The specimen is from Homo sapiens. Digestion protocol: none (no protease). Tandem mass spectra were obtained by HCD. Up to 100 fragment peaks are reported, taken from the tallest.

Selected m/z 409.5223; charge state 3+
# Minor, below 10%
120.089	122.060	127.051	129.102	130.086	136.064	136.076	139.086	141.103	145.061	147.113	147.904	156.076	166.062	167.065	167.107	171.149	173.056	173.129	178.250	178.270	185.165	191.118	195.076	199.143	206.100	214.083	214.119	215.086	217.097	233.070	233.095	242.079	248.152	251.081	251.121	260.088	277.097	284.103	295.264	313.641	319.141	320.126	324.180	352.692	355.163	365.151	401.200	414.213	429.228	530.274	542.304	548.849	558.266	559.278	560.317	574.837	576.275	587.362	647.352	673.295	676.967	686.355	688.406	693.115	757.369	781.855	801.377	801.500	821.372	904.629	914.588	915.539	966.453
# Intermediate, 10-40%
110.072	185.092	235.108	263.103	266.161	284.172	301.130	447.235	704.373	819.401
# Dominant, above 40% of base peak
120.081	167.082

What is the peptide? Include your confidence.
EMFDGSLYHK [high]

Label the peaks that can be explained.
110.072 (H immonium), 120.081 (F immonium), 127.051 (int. GS-H2O), 129.102 (y(1)-H2O), 130.086 (y(1)-NH3), 136.076 (Y immonium), 145.061 (int. GS), 147.113 (y(1)), 173.056 (int. DG), 233.095 (a(2)), 235.108 (int. FD-CO), 242.079 (int. DGS-H2O), 260.088 (int. DGS), 263.103 (int. FD), 266.161 (y(2)-H2O), 284.172 (y(2)), 301.130 (int. YH), 320.126 (int. FDG), 324.180 (y(5)^2), 352.692 (y(6)^2), 401.200 (y(7)-H2O^2), 414.213 (int. LYH), 429.228 (y(3)-H2O), 447.235 (y(3)), 560.317 (y(4)), 647.352 (y(5)), 704.373 (y(6)), 819.401 (y(7))

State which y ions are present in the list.
y1, y2, y3, y4, y5, y6 and y7.

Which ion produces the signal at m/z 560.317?
The ion at m/z 560.317 is y(4), corresponding to the last 4 residues (LYHK), charge 1+.

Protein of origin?
Delta(24)-sterol reductase (DHCR24, Q15392), residues 483 to 492.